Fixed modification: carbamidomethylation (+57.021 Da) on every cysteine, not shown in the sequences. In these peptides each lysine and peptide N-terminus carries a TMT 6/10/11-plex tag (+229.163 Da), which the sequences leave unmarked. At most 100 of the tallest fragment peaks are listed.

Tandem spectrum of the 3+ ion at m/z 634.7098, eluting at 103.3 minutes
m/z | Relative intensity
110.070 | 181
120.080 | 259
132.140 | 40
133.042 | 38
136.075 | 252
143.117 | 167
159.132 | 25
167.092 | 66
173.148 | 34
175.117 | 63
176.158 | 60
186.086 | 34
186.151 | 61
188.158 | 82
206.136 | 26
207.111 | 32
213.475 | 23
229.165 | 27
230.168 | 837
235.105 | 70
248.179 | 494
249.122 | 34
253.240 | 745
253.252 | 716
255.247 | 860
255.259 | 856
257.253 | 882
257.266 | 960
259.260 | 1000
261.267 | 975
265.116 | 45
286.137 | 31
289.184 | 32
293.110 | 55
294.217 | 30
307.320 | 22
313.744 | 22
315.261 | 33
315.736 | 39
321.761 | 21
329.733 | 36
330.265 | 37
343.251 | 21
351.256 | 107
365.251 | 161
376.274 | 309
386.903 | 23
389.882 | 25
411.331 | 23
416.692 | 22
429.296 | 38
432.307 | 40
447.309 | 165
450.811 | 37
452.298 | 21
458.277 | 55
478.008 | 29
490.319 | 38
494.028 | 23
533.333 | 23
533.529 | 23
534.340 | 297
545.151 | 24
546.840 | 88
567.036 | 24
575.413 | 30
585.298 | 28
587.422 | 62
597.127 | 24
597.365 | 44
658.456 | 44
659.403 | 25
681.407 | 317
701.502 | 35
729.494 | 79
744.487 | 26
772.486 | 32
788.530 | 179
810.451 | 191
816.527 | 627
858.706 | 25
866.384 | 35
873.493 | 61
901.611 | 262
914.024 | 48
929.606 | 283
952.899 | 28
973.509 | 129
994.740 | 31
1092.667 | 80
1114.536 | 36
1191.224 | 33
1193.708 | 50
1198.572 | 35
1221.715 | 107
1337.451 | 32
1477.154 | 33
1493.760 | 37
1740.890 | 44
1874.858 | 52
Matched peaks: 230.168 tag ion | 816.527 b4 | 681.407 y4 | 376.274 y1 | 534.340 y3 | 929.606 b5 | 901.611 a5 | 120.080 imm(F) | 136.075 imm(Y) | 810.451 y5 | 788.530 a4 | 447.309 y2 | 365.251 b3^2 | 973.509 y6 | 1221.715 b7 | 546.840 b6^2 | 1092.667 b6 | 729.494 b3 | 587.422 b1 | 658.456 b2 | 429.296 y2-H2O | 329.733 b2^2 | 701.502 a3 | 294.217 b1^2
Shortlist: {"KAASIYEFSAK": 0.99}
Mods: only the fixed ones | Mass error: -8.1 ppm | Bonds covered: 10 of 10 | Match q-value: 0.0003 | Measured neutral mass: 1901.108 Da | Residues the ladder does not order: none

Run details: Derived from Mytilus galloprovincialis. Sample conditions: material: oocytes; multiplexed conditions: seawater control, DMSO 1.5 M, ethylene glycol 1.5 M, each cryoprotectant with flash freezing or monitored slow freezing; fraction: 7. Proteolytic enzyme: trypsin. MS used: LTQ Orbitrap Elite.